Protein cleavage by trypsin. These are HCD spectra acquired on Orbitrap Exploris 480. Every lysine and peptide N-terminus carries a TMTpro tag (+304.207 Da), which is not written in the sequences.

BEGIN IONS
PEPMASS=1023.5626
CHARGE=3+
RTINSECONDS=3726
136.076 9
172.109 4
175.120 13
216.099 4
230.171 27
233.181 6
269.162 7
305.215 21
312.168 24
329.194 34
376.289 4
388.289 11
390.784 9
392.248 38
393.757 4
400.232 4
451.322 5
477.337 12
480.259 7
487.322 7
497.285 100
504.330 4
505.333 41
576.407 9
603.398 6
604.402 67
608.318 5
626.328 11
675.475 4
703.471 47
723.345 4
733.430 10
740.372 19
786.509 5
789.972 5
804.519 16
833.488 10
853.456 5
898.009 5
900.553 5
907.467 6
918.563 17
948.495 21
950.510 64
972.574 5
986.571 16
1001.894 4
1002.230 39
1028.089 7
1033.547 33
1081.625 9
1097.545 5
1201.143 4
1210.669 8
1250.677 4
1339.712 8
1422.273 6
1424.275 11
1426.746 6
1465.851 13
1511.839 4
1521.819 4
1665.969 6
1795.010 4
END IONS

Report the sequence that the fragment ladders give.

The precursor appears at m/z 1023.5626 with charge 3+; its neutral mass is 3067.666 Da.

y-ion series, C-terminus onward, starting at 19.018 (water plus a proton):
y1 175.120: +156.102 = R
y3 329.194: +154.074 = tentatively G + P, order unknown
y4 400.232: +71.038 = A
y5 497.285: +97.053 = P
y6 626.328: +129.043 = E
y7 740.372: +114.044 = N
y8 853.456: +113.084 = L/I
y9 950.510: +97.054 = P
y10 1097.545: +147.035 = M(+15.99)
From the final y ion to the whole peptide (MH+): 1971.13 = an unassigned stretch

Start at 1.007 (a proton) and follow the b series from the N-terminus:
b1 392.248: +391.241 = S with the terminal +304.21
b2 505.333: +113.085 = L/I
b3 604.402: +99.069 = V
b4 703.471: +99.069 = V
b5 804.519: +101.048 = T
b6 918.563: +114.044 = N
b7 1081.625: +163.062 = Y
b8 1210.669: +129.044 = E
b9 1339.712: +129.043 = E
b10 1426.746: +87.034 = S

Across the two ladders, b 1426.746 to the complement of y 1097.545: 545.39 = tentatively K(+304.21) + L/I, order unknown

Putting the steps together: SLVVTNYEES[gap 545.39]M(ox)PLNEPA[gap 154.074]R. This is not a full sequence. L = Leu or Ile.

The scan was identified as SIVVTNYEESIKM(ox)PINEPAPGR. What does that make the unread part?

545.39: IK(tmtpro), 545.386 by calculation
154.074: PG, 154.074 by calculation
The whole peptide comes to 3067.651 Da, against 3067.666 measured.

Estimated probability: 0.99
Annotation: y1 +R (175.120), y3 +PG (329.194), y4 +A (400.232), y5 +P (497.285), y6 +E (626.328), y7 +N (740.372), y8 +I (853.456), y9 +P (950.510), y10 +M(ox) (1097.545), b1 +S (392.248), b2 +I (505.333), b3 +V (604.402), b4 +V (703.471), b5 +T (804.519), b6 +N (918.563), b7 +Y (1081.625), b8 +E (1210.669), b9 +E (1339.712), b10 +S (1426.746), b12²⁺ +IK (986.571), y3-NH3 (312.168), y5-NH3 (480.259), y6-H2O (608.318), y7-NH3 (723.345), y10-CH4SO (1033.547), y11-CH4SO (1465.851), y11-H2O (1511.839), y13-CH4SO (1665.969), y14-CH4SO (1795.010), b2-H2O (487.322), b5-H2O (786.509), b6-H2O (900.553), b11-H2O (1521.819), a2 (477.337), a3 (576.407), a4 (675.475), p-CH4SO³⁺ (1002.230), internal-TN (216.099), imm. Y (136.076), intact tag (305.215)